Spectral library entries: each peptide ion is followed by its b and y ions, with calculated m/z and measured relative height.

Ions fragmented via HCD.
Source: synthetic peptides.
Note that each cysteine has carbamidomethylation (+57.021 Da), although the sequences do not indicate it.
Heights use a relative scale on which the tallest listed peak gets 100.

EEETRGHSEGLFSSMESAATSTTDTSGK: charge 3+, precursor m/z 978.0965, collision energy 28
147.1128 16 y1
204.1343 26 y2
291.1663 28 y3
392.2140 50 y4
463.7018 11 b8++
507.2409 38 y5
528.2231 23 b9++
556.7338 91 b10++
608.2886 49 y6
613.2758 100 b11++
645.2839 9 b5
686.8101 47 b12++
702.3053 13 b6
709.3363 39 y7
730.3260 20 b13++
773.8420 14 b14++
796.3683 61 y8
839.3623 55 b15++
839.3642 55 b7
897.4160 97 y9
903.8836 21 b16++
968.4531 89 y10
1039.4902 46 y11
1055.4388 23 b9
1126.5222 72 y12
1225.5443 25 b11
1255.5648 40 y13
1372.6128 13 b12
1386.6053 18 y14
1560.6693 15 y16

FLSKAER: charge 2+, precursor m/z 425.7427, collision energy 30
175.1190 34 y1
261.1598 10 b2
295.6665 23 y5++
352.2085 20 y6++
375.1987 21 y3
503.2936 9 y4
590.3256 100 y5
703.4097 7 y6

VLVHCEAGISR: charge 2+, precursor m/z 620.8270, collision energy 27
175.1190 3 y1
213.1598 32 b2
262.1510 5 y2
312.2282 5 b3
432.2565 6 y4
449.2871 18 b4
465.2165 100 y8++
503.2936 10 y5
514.7507 83 y9++
571.2928 25 y10++
609.3177 6 b5
632.3362 9 y6
738.3604 4 b6
792.3669 50 y7
809.3975 3 b7
866.4189 2 b8
929.4258 42 y8
979.5030 4 b9
1028.4941 18 y9